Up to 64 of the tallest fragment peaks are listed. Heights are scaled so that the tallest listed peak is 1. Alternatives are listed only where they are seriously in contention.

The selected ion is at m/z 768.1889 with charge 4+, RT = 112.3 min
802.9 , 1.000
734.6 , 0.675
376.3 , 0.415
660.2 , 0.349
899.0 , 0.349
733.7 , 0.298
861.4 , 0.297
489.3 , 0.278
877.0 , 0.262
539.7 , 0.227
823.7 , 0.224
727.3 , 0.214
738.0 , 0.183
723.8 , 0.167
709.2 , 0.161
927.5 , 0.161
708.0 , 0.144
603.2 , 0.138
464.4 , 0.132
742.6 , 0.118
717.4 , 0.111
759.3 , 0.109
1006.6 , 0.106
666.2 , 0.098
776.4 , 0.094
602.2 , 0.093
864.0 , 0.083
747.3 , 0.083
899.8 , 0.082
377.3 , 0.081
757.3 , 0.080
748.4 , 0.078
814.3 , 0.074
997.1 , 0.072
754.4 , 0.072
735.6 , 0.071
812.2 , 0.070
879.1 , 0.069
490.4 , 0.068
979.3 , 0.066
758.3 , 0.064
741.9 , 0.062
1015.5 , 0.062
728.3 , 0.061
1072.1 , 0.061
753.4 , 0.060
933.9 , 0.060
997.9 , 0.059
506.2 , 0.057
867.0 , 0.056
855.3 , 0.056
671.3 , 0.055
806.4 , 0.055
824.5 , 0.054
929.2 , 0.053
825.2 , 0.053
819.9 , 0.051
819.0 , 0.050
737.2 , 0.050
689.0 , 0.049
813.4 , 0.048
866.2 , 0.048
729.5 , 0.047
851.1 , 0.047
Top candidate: [+229.1629]-QQGPSPPGVQLDVAPQSLNPEVLLK[+229.1629] (probable)
Modified residues: a TMT 6/10/11-plex tag on the N-terminus and a TMT 6/10/11-plex tag on K25
Molecular formula: C132[13C]8H231N33[15N]2O41
Theoretical neutral mass: 3068.7276 Da
Share of listed intensity explained: 36%
Bonds covered: 10 of 24
Source protein: Bcl-2-like protein 13 (Bcl2l13, P59017)
Residues: 31-55
Protein's organism: Mus musculus
Residues whose order the peaks leave open: Q1-S5, P6-V9, Q10-L11, V13-A14, Q16-N19, P20-V22
Explained peaks: 376.3 [y1+]; 489.3 [y2+]; 602.2 [y3+]; 927.5 [y6+]; 464.4 [y6++]; 819.0 [y13++]; 877.0 [y14++]; 997.1 [y16++]; 727.3 [b5+]; 717.4 [b12++]; 802.9 [b14++]; 851.1 [b15++]; 1072.1 [b19++]; 806.4 [b6-H2O+]; 377.3 [y1+ iso1]; 490.4 [y2+ iso1]; 728.3 [b5+ iso1]

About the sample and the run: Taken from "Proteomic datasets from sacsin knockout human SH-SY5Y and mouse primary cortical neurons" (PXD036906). The sample material stems from Mus musculus. Protease for the digest: trypsin. Fragmented using CID. Low-resolution MS/MS; allow 0.5 m/z on fragment masses.